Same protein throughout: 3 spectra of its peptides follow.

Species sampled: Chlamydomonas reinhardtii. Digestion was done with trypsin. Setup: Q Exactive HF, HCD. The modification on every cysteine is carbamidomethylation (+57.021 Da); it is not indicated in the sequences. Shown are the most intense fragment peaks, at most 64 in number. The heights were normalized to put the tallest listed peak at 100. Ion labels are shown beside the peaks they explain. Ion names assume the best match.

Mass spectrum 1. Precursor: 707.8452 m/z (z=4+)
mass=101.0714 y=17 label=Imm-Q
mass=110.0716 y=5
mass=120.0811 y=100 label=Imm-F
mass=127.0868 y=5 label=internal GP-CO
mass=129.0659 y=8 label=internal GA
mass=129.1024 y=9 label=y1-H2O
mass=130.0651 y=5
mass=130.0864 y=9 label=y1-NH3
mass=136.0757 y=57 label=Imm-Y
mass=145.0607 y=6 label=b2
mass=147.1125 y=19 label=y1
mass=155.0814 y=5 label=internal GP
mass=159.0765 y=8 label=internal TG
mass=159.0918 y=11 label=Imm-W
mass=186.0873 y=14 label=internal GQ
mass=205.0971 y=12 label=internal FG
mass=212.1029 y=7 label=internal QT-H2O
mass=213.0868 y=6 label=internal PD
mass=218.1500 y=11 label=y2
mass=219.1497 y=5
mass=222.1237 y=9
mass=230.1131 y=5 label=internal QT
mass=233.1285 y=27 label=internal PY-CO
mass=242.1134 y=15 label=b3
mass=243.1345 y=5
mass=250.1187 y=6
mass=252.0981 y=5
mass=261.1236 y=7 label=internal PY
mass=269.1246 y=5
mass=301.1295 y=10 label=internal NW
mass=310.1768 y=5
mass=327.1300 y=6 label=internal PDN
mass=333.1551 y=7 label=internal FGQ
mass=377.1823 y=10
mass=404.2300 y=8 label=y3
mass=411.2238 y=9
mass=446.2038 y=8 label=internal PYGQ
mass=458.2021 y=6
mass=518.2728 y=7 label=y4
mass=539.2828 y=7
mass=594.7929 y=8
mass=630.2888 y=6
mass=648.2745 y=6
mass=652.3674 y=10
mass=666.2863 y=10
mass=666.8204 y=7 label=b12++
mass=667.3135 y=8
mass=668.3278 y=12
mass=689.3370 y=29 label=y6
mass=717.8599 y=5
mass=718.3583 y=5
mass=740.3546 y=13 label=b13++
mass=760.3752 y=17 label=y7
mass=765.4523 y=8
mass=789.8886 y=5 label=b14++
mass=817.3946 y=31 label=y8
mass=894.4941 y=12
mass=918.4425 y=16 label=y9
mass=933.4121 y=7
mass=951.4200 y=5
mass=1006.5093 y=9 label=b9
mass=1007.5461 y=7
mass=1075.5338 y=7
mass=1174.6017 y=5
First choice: SGPYGQIFRPDNFVFGQTGAGNNWAK, 0.99

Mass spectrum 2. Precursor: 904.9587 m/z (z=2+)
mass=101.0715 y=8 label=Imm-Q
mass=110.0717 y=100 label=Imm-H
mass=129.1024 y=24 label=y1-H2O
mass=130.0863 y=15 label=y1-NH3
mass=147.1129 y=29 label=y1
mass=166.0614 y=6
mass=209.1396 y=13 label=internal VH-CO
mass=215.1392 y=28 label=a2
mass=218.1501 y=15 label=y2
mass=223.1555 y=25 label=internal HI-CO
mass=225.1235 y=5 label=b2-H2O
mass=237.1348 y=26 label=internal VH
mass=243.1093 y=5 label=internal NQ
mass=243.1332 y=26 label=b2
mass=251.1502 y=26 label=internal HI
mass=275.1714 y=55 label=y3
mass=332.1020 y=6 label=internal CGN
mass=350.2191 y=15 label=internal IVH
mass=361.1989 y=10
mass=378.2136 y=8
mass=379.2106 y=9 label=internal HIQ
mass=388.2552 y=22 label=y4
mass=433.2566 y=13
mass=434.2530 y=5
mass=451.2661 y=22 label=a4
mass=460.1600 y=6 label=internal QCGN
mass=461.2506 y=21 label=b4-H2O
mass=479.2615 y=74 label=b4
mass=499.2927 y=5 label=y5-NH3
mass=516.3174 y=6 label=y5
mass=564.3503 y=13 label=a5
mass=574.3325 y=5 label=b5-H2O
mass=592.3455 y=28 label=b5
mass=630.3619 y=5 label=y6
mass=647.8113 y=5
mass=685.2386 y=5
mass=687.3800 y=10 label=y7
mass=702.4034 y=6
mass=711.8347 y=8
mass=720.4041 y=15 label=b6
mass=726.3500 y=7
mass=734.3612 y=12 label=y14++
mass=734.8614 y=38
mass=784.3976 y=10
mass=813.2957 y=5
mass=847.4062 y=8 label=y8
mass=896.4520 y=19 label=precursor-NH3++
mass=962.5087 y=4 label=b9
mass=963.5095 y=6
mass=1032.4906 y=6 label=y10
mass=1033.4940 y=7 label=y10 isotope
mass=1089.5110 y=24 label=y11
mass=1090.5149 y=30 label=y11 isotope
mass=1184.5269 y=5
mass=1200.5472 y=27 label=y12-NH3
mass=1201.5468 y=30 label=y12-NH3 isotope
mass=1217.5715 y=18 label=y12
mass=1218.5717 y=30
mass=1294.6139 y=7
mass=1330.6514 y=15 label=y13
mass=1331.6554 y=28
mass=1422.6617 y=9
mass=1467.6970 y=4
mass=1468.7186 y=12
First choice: EIVHIQGGQCGNQIGAK, 0.99

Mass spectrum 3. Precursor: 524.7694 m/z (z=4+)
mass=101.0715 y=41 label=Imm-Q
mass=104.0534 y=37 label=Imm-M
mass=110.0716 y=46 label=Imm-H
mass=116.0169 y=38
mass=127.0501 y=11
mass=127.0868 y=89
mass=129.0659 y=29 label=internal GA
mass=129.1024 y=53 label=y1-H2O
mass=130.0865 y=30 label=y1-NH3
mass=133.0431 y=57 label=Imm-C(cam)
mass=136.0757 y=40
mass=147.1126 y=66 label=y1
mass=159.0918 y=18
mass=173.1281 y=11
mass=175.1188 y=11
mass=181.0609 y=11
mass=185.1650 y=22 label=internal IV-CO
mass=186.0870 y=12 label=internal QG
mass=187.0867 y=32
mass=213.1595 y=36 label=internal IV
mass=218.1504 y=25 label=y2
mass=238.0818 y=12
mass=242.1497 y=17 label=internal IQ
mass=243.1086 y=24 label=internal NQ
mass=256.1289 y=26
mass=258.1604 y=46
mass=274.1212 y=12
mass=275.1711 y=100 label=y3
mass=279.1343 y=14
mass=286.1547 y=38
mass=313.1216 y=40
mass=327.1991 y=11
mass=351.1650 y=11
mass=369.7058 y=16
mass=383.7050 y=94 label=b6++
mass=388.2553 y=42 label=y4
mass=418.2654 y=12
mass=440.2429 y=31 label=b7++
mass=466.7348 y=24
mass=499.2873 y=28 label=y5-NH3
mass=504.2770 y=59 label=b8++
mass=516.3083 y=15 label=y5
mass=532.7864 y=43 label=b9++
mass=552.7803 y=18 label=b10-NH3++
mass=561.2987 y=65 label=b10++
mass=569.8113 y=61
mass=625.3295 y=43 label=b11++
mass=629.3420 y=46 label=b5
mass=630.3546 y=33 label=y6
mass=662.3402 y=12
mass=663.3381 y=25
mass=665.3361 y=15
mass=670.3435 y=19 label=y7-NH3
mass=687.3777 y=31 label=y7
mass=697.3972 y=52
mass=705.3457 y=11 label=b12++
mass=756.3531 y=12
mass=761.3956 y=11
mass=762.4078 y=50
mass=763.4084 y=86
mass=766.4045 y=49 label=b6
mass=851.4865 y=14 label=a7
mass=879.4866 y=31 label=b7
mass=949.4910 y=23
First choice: MREIVHIQGGQCGNQIGAK, 0.99

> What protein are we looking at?
Tubulin beta-1/beta-2 chain (TUBB1, P04690).

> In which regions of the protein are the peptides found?
MREIVHIQGGQCGNQIGAK (1-19), EIVHIQGGQCGNQIGAK (3-19), SGPYGQIFRPDNFVFGQTGAGNNWAK (78-103).

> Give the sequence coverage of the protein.
That is 45 of 443 residues, so 10%.